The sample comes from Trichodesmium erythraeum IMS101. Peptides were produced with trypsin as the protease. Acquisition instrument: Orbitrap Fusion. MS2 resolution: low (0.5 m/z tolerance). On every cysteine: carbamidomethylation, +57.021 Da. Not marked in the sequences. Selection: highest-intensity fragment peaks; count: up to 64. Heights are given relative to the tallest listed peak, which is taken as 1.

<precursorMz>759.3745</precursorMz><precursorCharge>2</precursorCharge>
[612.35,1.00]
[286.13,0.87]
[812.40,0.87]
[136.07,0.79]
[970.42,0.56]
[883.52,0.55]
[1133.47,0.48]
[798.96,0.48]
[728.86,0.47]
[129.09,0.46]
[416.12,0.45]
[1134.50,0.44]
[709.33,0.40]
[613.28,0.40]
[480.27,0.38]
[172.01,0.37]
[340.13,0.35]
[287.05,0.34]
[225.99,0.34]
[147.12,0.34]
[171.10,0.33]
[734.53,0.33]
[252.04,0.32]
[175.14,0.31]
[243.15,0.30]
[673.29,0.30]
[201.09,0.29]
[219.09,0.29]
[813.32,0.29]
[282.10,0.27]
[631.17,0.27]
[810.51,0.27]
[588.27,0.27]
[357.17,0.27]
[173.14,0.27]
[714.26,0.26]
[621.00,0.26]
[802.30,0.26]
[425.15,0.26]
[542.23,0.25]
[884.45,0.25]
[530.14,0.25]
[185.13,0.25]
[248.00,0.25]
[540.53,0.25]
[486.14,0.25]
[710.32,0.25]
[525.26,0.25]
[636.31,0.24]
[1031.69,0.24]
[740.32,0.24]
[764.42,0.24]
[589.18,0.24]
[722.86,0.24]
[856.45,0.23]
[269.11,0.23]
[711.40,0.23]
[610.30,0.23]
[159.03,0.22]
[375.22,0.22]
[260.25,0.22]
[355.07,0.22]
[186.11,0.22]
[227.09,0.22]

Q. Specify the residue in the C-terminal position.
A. It is lysine (K).

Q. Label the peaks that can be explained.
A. 147.12 [y1+] | 260.25 [y2+] | 480.27 [y4+] | 709.33 [y6+] | 355.07 [y6++] | 856.45 [y7+] | 970.42 [y8+] | 1133.47 [y9+] | 172.01 [b2+] | 286.13 [b3+] | 129.09 [y1-H2O+] | 269.11 [b3-NH3+] | 530.14 [b5-H2O+] | 357.17 [a4+] | 136.07 [imm. Y]

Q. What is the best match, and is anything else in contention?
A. NGNVYNFTQGYIK
Probability correct: 99%

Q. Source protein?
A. Peptidase S15 (Tery_0437, Q119C8), residues 452 to 464.

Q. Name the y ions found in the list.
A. y1, y2, y4, y6, y7, y8 and y9.